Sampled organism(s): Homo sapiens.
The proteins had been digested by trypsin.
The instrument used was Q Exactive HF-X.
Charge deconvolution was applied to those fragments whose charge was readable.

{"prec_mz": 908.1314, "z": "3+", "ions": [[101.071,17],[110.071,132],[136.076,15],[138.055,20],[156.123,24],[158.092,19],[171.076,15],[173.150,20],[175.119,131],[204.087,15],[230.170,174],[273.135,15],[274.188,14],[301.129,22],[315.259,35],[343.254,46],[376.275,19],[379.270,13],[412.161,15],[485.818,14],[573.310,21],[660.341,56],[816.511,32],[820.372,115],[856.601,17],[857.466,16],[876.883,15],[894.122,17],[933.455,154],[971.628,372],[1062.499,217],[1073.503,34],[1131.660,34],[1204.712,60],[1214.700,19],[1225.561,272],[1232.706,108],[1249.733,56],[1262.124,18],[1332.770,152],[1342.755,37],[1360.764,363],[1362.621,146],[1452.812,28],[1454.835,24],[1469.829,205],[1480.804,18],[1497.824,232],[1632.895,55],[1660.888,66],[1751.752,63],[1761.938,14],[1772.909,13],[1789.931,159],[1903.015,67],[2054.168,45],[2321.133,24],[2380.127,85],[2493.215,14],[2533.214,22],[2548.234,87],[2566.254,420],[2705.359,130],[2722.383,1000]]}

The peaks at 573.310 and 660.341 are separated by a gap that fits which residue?
Observed 87.031, residue mass 87.032, matched to serine (S).

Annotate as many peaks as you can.
175.119	y1 +R
274.188	y2 +V
573.310	y5 +GNQ
660.341	y6 +S
820.372	y7 +C[Carbamidomethyl]
933.455	y8 +L
1062.499	y9 +E
1225.561	y10 +Y
1362.621	y11 +H
1751.752	y14 +C[Carbamidomethyl]TQ
2380.127	y18
343.254	b1 +[TMT6plex]-I
379.270	b3²⁺ +GK[TMT6plex]
856.601	b4 +V
971.628	b5 +D
1131.660	b6 +C[Carbamidomethyl]
1232.706	b7 +T
1360.764	b8 +Q
1497.824	b9 +H
1660.888	b10 +Y
1789.931	b11 +E
1903.015	b12 +L
2321.133	b16
158.092	y1-NH3
1214.700	b7-H2O
1342.755	b8-H2O
1480.804	b9-NH3
1772.909	b11-NH3
315.259	a1
1204.712	a7
1332.770	a8
1469.829	a9
1632.895	a10
1761.938	a11
2722.383	p
273.135	int(HY-CO)
301.129	int(HY)
101.071	immonium Q
110.071	immonium H
136.076	immonium Y
230.170	tag ion

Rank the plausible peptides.
[TMT6plex]-IGK[TMT6plex]VDC[Carbamidomethyl]TQHYELC[Carbamidomethyl]SGNQVR [99%]

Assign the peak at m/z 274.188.
m/z 274.188 represents y2, namely the last 2 residues (VR), charge 1+.

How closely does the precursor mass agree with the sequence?
Calculated m/z 908.1317 implies an error of -0.3 ppm.

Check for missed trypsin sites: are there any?
Yes: after K3 (1 in all).